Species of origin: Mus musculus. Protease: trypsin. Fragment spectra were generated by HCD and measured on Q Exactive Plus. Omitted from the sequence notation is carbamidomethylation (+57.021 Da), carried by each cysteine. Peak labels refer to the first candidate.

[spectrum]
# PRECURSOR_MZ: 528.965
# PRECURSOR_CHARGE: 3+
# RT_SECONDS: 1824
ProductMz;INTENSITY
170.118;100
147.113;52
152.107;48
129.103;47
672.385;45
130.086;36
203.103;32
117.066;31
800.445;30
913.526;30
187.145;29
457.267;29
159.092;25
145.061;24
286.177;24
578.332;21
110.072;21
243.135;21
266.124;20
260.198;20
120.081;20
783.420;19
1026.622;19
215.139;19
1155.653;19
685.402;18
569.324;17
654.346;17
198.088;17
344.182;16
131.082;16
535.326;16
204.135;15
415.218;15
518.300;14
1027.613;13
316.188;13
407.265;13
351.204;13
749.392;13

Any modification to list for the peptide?
Yes, record hydroxyisobutyrylation on K4.

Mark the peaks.
y1 = 147.113, y2 = 260.198, y3 = 407.265, y3++ = 204.135, y4 = 535.326, y5 = 672.385, y6 = 800.445, y7 = 913.526, y7++ = 457.267, y8 = 1026.622, y9 = 1155.653, y9++ = 578.332, y10++ = 685.402, b2 = 145.061, y1-H2O = 129.103, y1-NH3 = 130.086, y4-NH3 = 518.300, y6-NH3 = 783.420, y9-H2O++ = 569.324, b3-H2O = 198.088, b6-H2O = 654.346, a2 = 117.066, int(EL-CO) = 215.139, int(EL) = 243.135, int(QH) = 266.124, int(AK[hydroxyisobutyryl]) = 286.177, int(K[hydroxyisobutyryl]E-CO) = 316.188, int(K[hydroxyisobutyryl]E) = 344.182, int(AK[hydroxyisobutyryl]E) = 415.218, Imm-H = 110.072, Imm-F = 120.081

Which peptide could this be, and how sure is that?
GSAK[hydroxyisobutyryl]ELLQHQFLK
Reliability: 0.90

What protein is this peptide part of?
Serine/threonine-protein kinase PAK 1 (Pak1, O88643), residues 510 to 522.